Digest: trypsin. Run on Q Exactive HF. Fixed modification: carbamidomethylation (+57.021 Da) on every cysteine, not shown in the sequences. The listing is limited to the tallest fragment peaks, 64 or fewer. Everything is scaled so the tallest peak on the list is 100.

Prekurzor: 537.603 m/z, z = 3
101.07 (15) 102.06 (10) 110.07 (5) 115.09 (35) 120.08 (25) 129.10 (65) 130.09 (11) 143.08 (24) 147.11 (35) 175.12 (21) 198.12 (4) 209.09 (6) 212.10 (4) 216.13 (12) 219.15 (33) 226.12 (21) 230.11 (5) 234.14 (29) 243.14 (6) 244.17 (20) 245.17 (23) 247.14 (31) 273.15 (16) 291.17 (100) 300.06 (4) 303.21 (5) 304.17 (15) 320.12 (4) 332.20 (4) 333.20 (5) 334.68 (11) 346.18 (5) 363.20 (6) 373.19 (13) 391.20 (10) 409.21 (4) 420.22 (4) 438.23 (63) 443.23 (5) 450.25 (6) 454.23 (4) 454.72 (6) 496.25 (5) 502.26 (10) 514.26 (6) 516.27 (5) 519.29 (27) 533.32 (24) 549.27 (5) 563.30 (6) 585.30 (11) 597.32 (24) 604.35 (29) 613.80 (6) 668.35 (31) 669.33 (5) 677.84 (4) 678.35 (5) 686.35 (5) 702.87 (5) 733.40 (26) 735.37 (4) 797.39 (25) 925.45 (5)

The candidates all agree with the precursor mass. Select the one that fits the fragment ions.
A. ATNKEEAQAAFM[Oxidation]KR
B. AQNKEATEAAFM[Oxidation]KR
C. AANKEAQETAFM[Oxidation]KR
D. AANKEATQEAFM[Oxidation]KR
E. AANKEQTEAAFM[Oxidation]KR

D.

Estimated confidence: 99%
Identified fragments: imm(Q) 101.07; imm(E) 102.06; a(2) 115.09; imm(F) 120.08; b(2) 143.08; y(1) 175.12; y(2) 303.21; y(5)^2 334.68; y(3) 450.25; y(7)-18^2 454.23; y(7)-17^2 454.72; b(5)-18 496.25; b(5) 514.26; prec-64^3 516.27; y(4)-64 533.32; y(9)^2 549.27; b(6) 585.30; y(4) 597.32; y(5)-64 604.35; y(10)^2 613.80; y(5) 668.35; b(7)-17 669.33; y(11)^2 677.84; y(11)^2 iso1 678.35; b(7) 686.35; y(6)-64 733.40; y(6) 797.39; y(7) 925.45